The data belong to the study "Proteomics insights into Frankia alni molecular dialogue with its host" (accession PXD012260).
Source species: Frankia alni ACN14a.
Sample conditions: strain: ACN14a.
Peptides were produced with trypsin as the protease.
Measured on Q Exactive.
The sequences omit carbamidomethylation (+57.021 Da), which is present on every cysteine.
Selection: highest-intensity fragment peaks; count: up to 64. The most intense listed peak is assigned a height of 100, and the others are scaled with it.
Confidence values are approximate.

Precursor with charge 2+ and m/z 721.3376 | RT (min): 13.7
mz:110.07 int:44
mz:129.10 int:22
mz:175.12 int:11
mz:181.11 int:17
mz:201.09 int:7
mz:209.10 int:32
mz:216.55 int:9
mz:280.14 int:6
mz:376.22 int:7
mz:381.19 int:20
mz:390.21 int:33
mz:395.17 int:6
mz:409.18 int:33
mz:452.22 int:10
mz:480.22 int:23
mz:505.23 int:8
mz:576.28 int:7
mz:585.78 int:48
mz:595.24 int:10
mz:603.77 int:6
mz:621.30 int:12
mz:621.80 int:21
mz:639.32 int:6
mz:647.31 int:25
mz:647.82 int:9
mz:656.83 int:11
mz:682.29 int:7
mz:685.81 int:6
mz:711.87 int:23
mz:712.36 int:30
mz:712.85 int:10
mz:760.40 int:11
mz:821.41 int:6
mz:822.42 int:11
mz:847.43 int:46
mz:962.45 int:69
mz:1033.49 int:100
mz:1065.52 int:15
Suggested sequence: AEAHADSLAADNTR
ID confidence: 0.99
Other candidates: -
Calculated mass: 1440.6593 Da | Share of listed intensity explained: 75% | Cleavages seen: 12 of 13 | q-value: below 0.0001 | Species: Frankia alni
Assignments: 175.12 is y1 +R, 390.21 is y3 +NT, 505.23 is y4 +D, 576.28 is y5 +A, 647.31 is y6 +A, 760.40 is y7 +L, 847.43 is y8 +S, 962.45 is y9 +D, 1033.49 is y10 +A, 585.78 is y11^2+ +H, 621.30 is y12^2+ +A, 685.81 is y13^2+ +E, 201.09 is b2 +AE, 409.18 is b4 +AH, 480.22 is b5 +A, 595.24 is b6 +D, 682.29 is b7 +S, 381.19 is a4, 452.22 is a5, 181.11 is int. AH-CO, 209.10 is int. AH, 395.17 is int. AHAD, 110.07 is Imm-H